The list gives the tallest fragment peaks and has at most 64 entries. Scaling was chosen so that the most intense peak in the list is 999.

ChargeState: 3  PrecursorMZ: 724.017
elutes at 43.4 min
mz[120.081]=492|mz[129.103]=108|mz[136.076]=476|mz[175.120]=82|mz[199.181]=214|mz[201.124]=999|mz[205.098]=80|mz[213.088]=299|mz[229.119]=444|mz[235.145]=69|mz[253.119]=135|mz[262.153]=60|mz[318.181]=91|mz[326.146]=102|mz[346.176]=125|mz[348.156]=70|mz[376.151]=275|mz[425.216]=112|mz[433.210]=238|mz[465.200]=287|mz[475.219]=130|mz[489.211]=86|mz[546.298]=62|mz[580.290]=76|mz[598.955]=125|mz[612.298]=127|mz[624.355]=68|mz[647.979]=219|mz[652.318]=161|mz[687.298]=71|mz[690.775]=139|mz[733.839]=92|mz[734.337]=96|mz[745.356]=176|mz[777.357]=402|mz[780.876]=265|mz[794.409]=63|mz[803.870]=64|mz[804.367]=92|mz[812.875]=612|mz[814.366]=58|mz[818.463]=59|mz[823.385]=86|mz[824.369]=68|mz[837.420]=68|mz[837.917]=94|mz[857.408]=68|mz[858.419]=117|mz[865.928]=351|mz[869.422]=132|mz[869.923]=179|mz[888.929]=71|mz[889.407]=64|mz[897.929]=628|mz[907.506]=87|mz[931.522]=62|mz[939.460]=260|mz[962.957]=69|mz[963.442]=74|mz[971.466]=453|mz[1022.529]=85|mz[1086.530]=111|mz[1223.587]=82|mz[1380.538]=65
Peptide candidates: {"DLFGLASNEHDLSM(ox)AKYSR": "secure, 99%"}
Molecular formula: C93H144N26O32S
Monoisotopic mass: 2169.0161 Da
Intensity explained: 74%
Taxon: Homo sapiens
Measured neutral mass: 2169.029 Da
Order taken from the database: D1-L2, N8-E9, D11-L12, S13-M14, A15-K16
Peak identities:
a(2) 201.124
y(16)²⁺ 897.929
y(14)²⁺ 812.875
imm(F) 120.081
imm(Y) 136.076
y(17)²⁺ 971.466
b(2) 229.119
y(13)²⁺ 777.357
y(16)-CH4SO²⁺ 865.928
y(14)-CH4SO²⁺ 780.876
y(17)-CH4SO²⁺ 939.460
b(4) 433.210
y(17)³⁺ 647.979
y(15)²⁺+i 869.923
y(13)-CH4SO²⁺ 745.356
y(15)²⁺ 869.422
y(10)²⁺ 612.298
y(16)³⁺ 598.955
y(7) 858.419
y(3) 425.216
y(9) 1086.530
y(12)²⁺+i 734.337
y(15)-CH4SO²⁺+i 837.917
y(12)²⁺ 733.839
y(14)-NH3²⁺ 804.367
internal LFG 318.181
y(8)-CH4SO 907.506
y(9)-CH4SO 1022.529
y(10) 1223.587
y(1) 175.120
internal FG 205.098
y(16)-H2O²⁺ 888.929
y(17)-NH3²⁺ 962.957
y(15)-CH4SO²⁺ 837.420
y(5) 624.355
y(14)-H2O²⁺ 803.870
y(16)-NH3²⁺ 889.407
b(5) 546.298
y(2) 262.153

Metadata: Material from Homo sapiens was analysed. The protease here was trypsin. Fragmentation by HCD.